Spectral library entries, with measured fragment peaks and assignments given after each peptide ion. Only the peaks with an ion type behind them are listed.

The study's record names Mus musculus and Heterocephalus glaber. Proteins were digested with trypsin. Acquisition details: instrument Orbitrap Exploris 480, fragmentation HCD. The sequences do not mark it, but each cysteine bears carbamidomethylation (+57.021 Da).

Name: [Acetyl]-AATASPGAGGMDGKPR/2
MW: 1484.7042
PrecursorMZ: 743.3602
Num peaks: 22
173.093 4 int(AT)
185.092 10 b2
242.114 5 int(SPG)
260.125 3 int(TAS)
268.130 30 b3-H2O
272.172 6 y2
286.140 19 b3
313.151 6 int(ASPG)
339.167 39 b4-H2O
357.177 18 b4
426.199 6 b5-H2O
444.207 9 b5
457.290 27 y4
521.759 47 y11²⁺
565.273 10 y12²⁺
572.313 4 y5
817.399 18 y8
888.442 8 y9
945.458 21 y10
1042.511 100 y11
1129.543 32 y12
1200.576 14 y13
Certainty: 99%

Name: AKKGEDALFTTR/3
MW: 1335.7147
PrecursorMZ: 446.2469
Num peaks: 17
120.081 28 immonium F
158.093 4 y1-NH3
175.119 15 y1
259.140 6 y2-NH3
276.167 8 y2
315.168 6 b6²⁺
350.686 6 b7²⁺
377.214 53 y3
506.271 9 y4-H2O
507.260 6 y4-NH3
524.283 100 y4
611.315 7 b6-H2O
629.325 9 b6
637.364 16 y5
682.351 6 b7-H2O
700.364 24 b7
813.446 7 b8
Certainty: 98%

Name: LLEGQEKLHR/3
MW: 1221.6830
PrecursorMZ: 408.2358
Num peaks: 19
175.119 35 y1
176.125 8 y1 isotope
186.087 7 int(GQ)
199.181 54 a2
215.140 16 int(LE-CO)
227.175 11 b2
243.135 11 int(LE)
312.179 37 y2
396.730 9 y6-H2O²⁺
397.222 16 y6-NH3²⁺
425.261 43 y3
425.733 12 y7-NH3²⁺
434.244 52 y7²⁺
489.759 77 y8-H2O²⁺
498.765 100 y8²⁺
553.355 34 y4
555.308 59 y9²⁺
682.404 40 y5
867.481 44 y7
Certainty: 99%